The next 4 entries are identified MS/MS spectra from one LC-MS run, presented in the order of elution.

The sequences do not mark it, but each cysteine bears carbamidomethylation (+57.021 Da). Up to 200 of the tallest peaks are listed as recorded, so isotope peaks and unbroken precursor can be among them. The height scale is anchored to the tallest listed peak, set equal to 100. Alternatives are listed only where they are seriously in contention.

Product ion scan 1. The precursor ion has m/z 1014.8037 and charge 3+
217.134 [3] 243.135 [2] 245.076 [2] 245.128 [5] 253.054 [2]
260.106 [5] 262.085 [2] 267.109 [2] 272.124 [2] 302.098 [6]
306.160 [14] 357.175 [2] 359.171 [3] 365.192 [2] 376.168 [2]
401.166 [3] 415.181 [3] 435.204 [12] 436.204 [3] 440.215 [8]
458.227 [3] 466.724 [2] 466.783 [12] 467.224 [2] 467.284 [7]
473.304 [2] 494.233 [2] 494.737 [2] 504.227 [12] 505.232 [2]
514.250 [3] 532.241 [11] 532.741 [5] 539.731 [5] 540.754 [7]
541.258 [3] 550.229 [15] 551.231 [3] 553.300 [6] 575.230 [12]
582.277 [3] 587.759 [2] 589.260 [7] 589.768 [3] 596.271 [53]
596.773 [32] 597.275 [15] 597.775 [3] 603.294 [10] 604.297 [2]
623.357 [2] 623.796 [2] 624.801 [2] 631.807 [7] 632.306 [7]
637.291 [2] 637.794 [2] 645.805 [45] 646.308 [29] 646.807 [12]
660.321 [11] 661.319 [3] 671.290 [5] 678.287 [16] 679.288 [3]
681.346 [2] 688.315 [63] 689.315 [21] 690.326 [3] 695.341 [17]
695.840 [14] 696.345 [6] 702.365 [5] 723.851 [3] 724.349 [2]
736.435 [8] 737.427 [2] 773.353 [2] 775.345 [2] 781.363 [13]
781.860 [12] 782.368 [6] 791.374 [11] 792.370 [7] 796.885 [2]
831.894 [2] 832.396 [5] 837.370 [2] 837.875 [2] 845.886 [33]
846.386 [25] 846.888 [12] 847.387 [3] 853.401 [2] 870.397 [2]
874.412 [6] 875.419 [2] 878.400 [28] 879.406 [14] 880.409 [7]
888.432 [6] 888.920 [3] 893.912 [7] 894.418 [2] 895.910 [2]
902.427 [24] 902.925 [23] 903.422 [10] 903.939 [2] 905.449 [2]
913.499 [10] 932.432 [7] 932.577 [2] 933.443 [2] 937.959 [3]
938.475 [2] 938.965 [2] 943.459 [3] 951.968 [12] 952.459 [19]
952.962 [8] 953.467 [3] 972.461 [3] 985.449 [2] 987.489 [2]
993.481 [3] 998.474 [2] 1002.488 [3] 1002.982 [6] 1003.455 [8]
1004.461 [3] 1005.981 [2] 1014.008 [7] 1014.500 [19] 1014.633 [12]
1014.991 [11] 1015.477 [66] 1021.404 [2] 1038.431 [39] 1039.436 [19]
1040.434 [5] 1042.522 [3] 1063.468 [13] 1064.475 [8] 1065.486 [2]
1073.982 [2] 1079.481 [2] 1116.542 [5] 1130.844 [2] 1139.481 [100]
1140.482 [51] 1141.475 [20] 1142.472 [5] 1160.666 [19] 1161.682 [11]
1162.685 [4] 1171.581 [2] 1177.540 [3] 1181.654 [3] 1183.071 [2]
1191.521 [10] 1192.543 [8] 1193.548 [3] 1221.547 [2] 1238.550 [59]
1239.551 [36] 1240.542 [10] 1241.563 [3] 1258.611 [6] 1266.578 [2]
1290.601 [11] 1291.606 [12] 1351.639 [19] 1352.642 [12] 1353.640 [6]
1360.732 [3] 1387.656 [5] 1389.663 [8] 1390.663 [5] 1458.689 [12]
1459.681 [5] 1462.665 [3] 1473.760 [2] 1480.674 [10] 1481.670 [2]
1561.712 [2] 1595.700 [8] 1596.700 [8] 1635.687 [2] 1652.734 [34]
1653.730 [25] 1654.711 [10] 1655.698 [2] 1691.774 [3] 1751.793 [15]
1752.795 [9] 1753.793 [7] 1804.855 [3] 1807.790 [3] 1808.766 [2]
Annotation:
m/z 306.16: y2
m/z 435.20: y3
m/z 550.23: y4
m/z 678.29: y5
m/z 791.37: y6
m/z 878.40: y7
m/z 1038.43: y8
m/z 1139.48: y9
m/z 1238.55: y10
m/z 1351.64: y11
m/z 1480.67: y12
m/z 1595.70: y13
m/z 1652.73: y14
m/z 1751.79: y15
m/z 1177.54: y20 2+
m/z 575.23: b5
m/z 688.32: b6
m/z 932.43: b8
m/z 466.72: b8 2+
m/z 1063.47: b9
m/z 532.24: b9 2+
m/z 1191.52: b10
m/z 596.27: b10 2+
m/z 1290.60: b11
m/z 645.81: b11 2+
m/z 1389.66: b12
m/z 695.34: b12 2+
m/z 723.85: b13 2+
m/z 1561.71: b14
m/z 781.36: b14 2+
m/z 845.89: b15 2+
m/z 902.43: b16 2+
m/z 951.97: b17 2+
m/z 1002.49: b18 2+
m/z 267.11: y4-NH3 2+
m/z 773.35: y6-H2O
m/z 1021.40: y8-NH3
m/z 1462.67: y12-H2O
m/z 1635.69: y14-NH3
m/z 671.29: b6-NH3
m/z 587.76: b10-NH3 2+
m/z 637.29: b11-NH3 2+
m/z 837.37: b15-NH3 2+
m/z 893.91: b16-NH3 2+
m/z 943.46: b17-NH3 2+
m/z 993.48: b18-H2O 2+
m/z 1073.98: b19-NH3 2+
m/z 660.32: a6
m/z 217.13: PF-CO internal
m/z 243.14: EL internal
m/z 245.08: DE internal
m/z 245.13: PF internal
m/z 260.11: MQ internal
m/z 262.09: TC internal
m/z 272.12: VGD internal
m/z 302.10: GDE internal
m/z 357.18: LQD internal
m/z 359.17: MQV internal
m/z 365.19: NHI internal
m/z 376.17: PFM internal
m/z 401.17: VGDE internal
m/z 415.18: GDEL internal
m/z 494.23: ENHI internal
m/z 504.23: PFMQ internal
m/z 603.29: PFMQV internal
m/z 702.37: PFMQVV internal
m/z 436.20: y3 13C
m/z 467.22: b8 2+ 13C
m/z 505.23: PFMQ internal 13C
m/z 532.74: b9 2+ 13C
m/z 551.23: y4 13C
m/z 596.77: b10 2+ 13C
m/z 597.28: b10 2+ 13C2
m/z 597.78: b10 2+ 13C3
m/z 604.30: PFMQV internal 13C
m/z 637.79: b11-NH3 2+ 13C
m/z 646.31: b11 2+ 13C
m/z 646.81: b11 2+ 13C2
m/z 661.32: a6 13C
m/z 679.29: y5 13C
m/z 689.32: b6 13C
m/z 695.84: b12 2+ 13C
m/z 696.35: b12 2+ 13C2
m/z 724.35: b13 2+ 13C
m/z 781.86: b14 2+ 13C
m/z 782.37: b14 2+ 13C2
m/z 792.37: y6 13C
m/z 837.88: b15-NH3 2+ 13C
m/z 846.39: b15 2+ 13C
m/z 846.89: b15 2+ 13C2
m/z 847.39: b15 2+ 13C3
m/z 879.41: y7 13C
m/z 880.41: y7 13C2
m/z 894.42: b16-NH3 2+ 13C
m/z 902.93: b16 2+ 13C
m/z 903.42: b16 2+ 13C2
m/z 933.44: b8 13C
m/z 1002.98: b18 2+ 13C
m/z 1039.44: y8 13C
m/z 1040.43: y8 13C2
m/z 1064.48: b9 13C
m/z 1065.49: b9 13C2
m/z 1140.48: y9 13C
m/z 1239.55: y10 13C
m/z 1291.61: b11 13C
m/z 1352.64: y11 13C
m/z 1353.64: y11 13C2
m/z 1390.66: b12 13C
m/z 1481.67: y12 13C
m/z 1596.70: y13 13C
m/z 1653.73: y14 13C
m/z 1752.80: y15 13C
m/z 1753.79: y15 13C2
Candidates:
- GHENHIPFMQVVGDELVTCSLQDEMR isolated at M+1 - confident, 99%
Mods: only the fixed ones
Calculated monoisotopic mass: 3040.3841 Da
Explained intensity: 73%
Residues whose order the peaks leave open: G1-H5, P7-F8, M25-R26

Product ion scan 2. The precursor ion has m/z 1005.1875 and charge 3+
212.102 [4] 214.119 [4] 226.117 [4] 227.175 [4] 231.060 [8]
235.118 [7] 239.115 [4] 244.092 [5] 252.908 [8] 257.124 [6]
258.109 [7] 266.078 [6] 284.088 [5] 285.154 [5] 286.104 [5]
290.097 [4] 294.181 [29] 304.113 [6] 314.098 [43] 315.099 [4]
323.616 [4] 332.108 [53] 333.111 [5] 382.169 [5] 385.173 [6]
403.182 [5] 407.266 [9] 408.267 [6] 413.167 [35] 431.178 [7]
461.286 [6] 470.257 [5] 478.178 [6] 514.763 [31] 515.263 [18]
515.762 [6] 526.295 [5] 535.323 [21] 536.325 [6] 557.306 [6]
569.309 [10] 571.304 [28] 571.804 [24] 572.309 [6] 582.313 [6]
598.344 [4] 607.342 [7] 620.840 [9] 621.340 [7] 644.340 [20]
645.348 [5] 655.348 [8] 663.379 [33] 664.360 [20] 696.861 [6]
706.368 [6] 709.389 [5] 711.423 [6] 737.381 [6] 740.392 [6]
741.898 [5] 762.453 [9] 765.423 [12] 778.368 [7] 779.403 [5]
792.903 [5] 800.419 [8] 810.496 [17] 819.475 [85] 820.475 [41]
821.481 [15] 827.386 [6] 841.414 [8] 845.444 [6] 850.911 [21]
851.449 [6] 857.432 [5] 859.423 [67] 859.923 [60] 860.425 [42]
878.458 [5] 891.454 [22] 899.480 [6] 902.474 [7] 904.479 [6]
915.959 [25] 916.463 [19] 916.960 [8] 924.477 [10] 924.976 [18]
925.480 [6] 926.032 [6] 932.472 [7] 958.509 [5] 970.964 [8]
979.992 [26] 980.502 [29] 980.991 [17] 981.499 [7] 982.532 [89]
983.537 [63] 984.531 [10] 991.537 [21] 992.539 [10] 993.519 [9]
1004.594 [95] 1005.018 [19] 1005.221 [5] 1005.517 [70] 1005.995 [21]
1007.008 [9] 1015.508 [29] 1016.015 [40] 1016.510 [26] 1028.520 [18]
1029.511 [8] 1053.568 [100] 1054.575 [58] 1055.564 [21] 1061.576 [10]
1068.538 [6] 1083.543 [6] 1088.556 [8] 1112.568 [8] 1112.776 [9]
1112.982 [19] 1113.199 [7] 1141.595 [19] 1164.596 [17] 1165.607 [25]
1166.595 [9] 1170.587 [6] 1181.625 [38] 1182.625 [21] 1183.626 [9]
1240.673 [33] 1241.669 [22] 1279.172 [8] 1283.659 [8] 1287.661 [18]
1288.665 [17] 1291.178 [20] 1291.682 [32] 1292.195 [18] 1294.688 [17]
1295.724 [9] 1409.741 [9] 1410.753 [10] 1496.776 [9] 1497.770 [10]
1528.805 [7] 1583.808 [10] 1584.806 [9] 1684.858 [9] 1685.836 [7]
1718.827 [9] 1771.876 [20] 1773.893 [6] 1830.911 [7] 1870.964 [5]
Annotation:
m/z 294.18: y2
m/z 407.27: y3
m/z 535.32: y4
m/z 663.38: y5
m/z 762.45: y6
m/z 819.48: y7
m/z 982.53: y8
m/z 1053.57: y9
m/z 1181.63: y10
m/z 1409.74: y12
m/z 1496.78: y13
m/z 1583.81: y14
m/z 1684.86: y15
m/z 1771.88: y16
m/z 1870.96: y17
m/z 1291.18: y23 2+
m/z 231.06: b2
m/z 332.11: b3
m/z 431.18: b4
m/z 778.37: b7
m/z 891.45: b8
m/z 1028.52: b9
m/z 514.76: b9 2+
m/z 1141.60: b10
m/z 571.30: b10 2+
m/z 1240.67: b11
m/z 620.84: b11 2+
m/z 664.36: b12 2+
m/z 859.42: b16 2+
m/z 1830.91: b17
m/z 915.96: b17 2+
m/z 979.99: b18 2+
m/z 1015.51: b19 2+
m/z 1164.60: y10-NH3
m/z 696.86: y12-NH3 2+
m/z 740.39: y13-NH3 2+
m/z 1165.61: y21-NH3 2+
m/z 314.10: b3-H2O
m/z 413.17: b4-H2O
m/z 655.35: b12-H2O 2+
m/z 1410.75: b13-H2O
m/z 1497.77: b14-H2O
m/z 792.90: b15-H2O 2+
m/z 1166.60: b22-NH3 2+
m/z 304.11: a3
m/z 403.18: a4
m/z 227.18: LI internal
m/z 235.12: PH internal
m/z 257.12: QQ internal
m/z 285.15: GVQ internal
m/z 290.10: SSD internal
m/z 461.29: PHLI internal
m/z 598.34: PHLIH internal
m/z 315.10: b3-H2O 13C
m/z 333.11: b3 13C
m/z 515.26: b9 2+ 13C
m/z 515.76: b9 2+ 13C2
m/z 536.33: y4 13C
m/z 571.80: b10 2+ 13C
m/z 572.31: b10 2+ 13C2
m/z 621.34: b11 2+ 13C
m/z 820.48: y7 13C
m/z 821.48: y7 13C2
m/z 859.92: b16 2+ 13C
m/z 860.43: b16 2+ 13C2
m/z 916.46: b17 2+ 13C
m/z 916.96: b17 2+ 13C2
m/z 980.50: b18 2+ 13C
m/z 983.54: y8 13C
m/z 1016.02: b19 2+ 13C
m/z 1016.51: b19 2+ 13C2
m/z 1054.58: y9 13C
m/z 1182.63: y10 13C
m/z 1183.63: y10 13C2
m/z 1241.67: b11 13C
m/z 1291.68: y23 2+ 13C
m/z 1584.81: y14 13C
Candidates:
- DDTVPHLIHLVSTSSDLQAYGVQQLFK isolated at M+2 - confident, 99%
Mods: none
Calculated monoisotopic mass: 3010.5400 Da
Explained intensity: 66%
Residues whose order the peaks leave open: P5-L7, F26-K27

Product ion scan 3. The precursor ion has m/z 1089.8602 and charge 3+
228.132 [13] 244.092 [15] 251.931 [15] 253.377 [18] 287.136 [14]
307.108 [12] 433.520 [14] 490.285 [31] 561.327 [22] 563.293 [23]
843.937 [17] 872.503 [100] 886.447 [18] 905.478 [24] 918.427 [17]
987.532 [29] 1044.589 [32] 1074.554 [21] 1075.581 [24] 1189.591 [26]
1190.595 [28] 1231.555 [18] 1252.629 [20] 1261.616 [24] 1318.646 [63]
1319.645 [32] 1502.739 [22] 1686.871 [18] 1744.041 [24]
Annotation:
m/z 490.29: y4
m/z 561.33: y5
m/z 872.50: y8
m/z 987.53: y9
m/z 1074.55: y10
m/z 1189.59: y11
m/z 1318.65: y12
m/z 1502.74: y14
m/z 228.13: b2
m/z 1231.56: b10
m/z 287.14: ASQ internal
m/z 1190.60: y11 13C
m/z 1319.65: y12 13C
Candidates:
- LNASQLCEEWVAFSQALEDSDPTLATLEK isolated at M+2 - fairly confident, 90%
Mods: only the fixed ones
Calculated monoisotopic mass: 3264.5496 Da
Explained intensity: 57%
Residues whose order the peaks leave open: L1-N2, A3-W10, V11-Q15, A16-L17, P22-L24, T26-K29

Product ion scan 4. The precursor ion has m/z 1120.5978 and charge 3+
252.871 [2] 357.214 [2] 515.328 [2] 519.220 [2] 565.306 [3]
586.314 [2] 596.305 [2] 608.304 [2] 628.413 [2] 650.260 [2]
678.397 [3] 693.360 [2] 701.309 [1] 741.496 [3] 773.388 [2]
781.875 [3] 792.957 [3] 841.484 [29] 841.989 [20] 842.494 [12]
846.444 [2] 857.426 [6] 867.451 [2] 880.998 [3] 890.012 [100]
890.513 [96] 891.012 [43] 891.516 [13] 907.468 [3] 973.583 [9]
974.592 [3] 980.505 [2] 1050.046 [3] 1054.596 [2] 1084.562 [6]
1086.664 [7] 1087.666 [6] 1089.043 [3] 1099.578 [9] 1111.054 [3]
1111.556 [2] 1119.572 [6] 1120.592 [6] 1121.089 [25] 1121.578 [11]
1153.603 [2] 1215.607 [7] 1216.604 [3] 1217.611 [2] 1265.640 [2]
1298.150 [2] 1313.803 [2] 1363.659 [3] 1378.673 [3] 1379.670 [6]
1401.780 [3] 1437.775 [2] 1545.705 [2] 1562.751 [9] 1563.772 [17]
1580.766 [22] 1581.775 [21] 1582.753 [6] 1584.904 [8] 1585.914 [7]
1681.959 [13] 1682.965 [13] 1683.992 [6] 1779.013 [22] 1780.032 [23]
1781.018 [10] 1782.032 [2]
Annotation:
m/z 515.33: y4
m/z 628.41: y5
m/z 741.50: y6
m/z 973.58: y8
m/z 1086.66: y9
m/z 1313.80: y12
m/z 1584.90: y15
m/z 792.96: y15 2+
m/z 1681.96: y16
m/z 841.48: y16 2+
m/z 1779.01: y17
m/z 890.01: y17 2+
m/z 586.31: b6
m/z 857.43: b9
m/z 1084.56: b11
m/z 1215.61: b12
m/z 608.30: b12 2+
m/z 1378.67: b13
m/z 1580.77: b15
m/z 881.00: y17-H2O 2+
m/z 1562.75: b15-H2O
m/z 781.88: b15-H2O 2+
m/z 841.99: y16 2+ 13C
m/z 842.49: y16 2+ 13C2
m/z 890.51: y17 2+ 13C
m/z 891.01: y17 2+ 13C2
m/z 891.52: y17 2+ 13C3
m/z 974.59: y8 13C
m/z 1087.67: y9 13C
m/z 1216.60: b12 13C
m/z 1217.61: b12 13C2
m/z 1379.67: b13 13C
m/z 1581.78: b15 13C
m/z 1585.91: y15 13C
m/z 1682.97: y16 13C
Candidates:
- KALASDVGDLNMYTTPPPSSGAVITMILNILR isolated at M+1 - fairly confident, 90%
Mods: none
Calculated monoisotopic mass: 3357.7676 Da
Explained intensity: 74%
Residues whose order the peaks leave open: K1-D6, V7-D9, L10-N11, P18-S20, G21-V23, T25-M26, N29-R32

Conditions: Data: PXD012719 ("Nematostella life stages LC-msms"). Sample: Nematostella vectensis. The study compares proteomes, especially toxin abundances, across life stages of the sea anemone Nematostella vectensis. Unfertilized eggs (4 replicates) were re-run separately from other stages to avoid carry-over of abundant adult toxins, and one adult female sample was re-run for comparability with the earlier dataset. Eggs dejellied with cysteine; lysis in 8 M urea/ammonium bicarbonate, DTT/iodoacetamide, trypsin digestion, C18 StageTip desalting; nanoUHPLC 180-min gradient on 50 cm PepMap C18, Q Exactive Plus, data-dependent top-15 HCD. Digestion was done with trypsin. Ion dissociation was performed by HCD.